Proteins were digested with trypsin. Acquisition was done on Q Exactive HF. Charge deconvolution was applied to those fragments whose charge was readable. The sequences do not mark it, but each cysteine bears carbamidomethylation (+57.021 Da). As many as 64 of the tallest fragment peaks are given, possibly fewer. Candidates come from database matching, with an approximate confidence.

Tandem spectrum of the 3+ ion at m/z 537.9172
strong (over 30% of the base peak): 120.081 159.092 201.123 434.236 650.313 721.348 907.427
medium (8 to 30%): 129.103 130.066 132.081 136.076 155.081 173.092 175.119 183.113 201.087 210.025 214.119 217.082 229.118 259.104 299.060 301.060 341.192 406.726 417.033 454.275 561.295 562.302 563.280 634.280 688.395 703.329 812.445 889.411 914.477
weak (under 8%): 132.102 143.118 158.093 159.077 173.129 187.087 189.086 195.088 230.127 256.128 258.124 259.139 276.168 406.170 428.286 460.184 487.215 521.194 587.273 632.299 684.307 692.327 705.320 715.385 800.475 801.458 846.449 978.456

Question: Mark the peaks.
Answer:
F immonium: 120.081
y1-NH3: 158.093
internal AS: 159.077
W immonium: 159.092
y1: 175.119
internal SE-CO: 189.086
a2: 201.123
internal SE: 217.082
b2: 229.118
internal AW-CO: 230.127
internal AW: 258.124
internal SGN: 259.104
y2-NH3: 259.139
y2: 276.168
internal SGNF: 406.170
y4: 434.236
b5: 487.215
y5: 563.280
y6-H2O: 632.299
b6: 634.280
y6: 650.313
y13 2+: 692.327
y7-H2O: 703.329
b7: 705.320
y7: 721.348
y8-H2O: 889.411
y8: 907.427
y9: 978.456

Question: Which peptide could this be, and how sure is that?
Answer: LDSGNFAWASEGTTR
Certainty: high

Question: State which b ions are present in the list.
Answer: b2, b5, b6 and b7.

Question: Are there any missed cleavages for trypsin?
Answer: No, none.